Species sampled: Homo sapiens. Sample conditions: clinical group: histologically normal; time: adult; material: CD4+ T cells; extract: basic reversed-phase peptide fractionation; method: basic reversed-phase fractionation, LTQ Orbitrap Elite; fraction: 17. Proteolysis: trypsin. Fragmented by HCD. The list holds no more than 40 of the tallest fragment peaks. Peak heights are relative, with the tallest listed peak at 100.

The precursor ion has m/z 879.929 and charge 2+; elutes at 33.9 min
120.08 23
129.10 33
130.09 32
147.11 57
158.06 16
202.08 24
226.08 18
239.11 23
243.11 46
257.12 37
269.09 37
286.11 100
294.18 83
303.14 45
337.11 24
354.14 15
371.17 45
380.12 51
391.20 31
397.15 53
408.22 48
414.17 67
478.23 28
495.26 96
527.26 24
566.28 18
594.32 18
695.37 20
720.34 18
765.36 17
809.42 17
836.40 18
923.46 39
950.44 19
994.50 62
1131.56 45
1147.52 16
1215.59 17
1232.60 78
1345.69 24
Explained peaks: imm F (120.08), y1-H2O+ (129.10), y1-NH3+ (130.09), y1+ (147.11), b1+ (158.06), internal SN (202.08), internal TH (239.11), internal QQ (257.12), b2-NH3+ (269.09), b2+ (286.11), y2+ (294.18), y3-NH3+ (391.20), b3-NH3+ (397.15), y3+ (408.22), b3+ (414.17), y4-NH3+ (478.23), y4+ (495.26), b4+ (527.26), y10++ (566.28), y5+ (594.32), y6+ (695.37), b6+ (765.36), y7+ (809.42), b7+ (836.40), y8+ (923.46), b8+ (950.44), y9+ (994.50), y10+ (1131.56), b10-H2O+ (1147.52), y11+ (1232.60), y12+ (1345.69)
What it could be:
1) [+43.0058]-NQQITHANNTVSNFK | 0.99
PTMs: carbamylation on the N-terminus
Chemical formula: C73H115N25O26
Monoisotopic mass: 1757.8445 Da
Share of listed intensity explained: 81%
Bond coverage: 14 of 14
Measured neutral mass: 1757.843 Da
Order taken from the database: none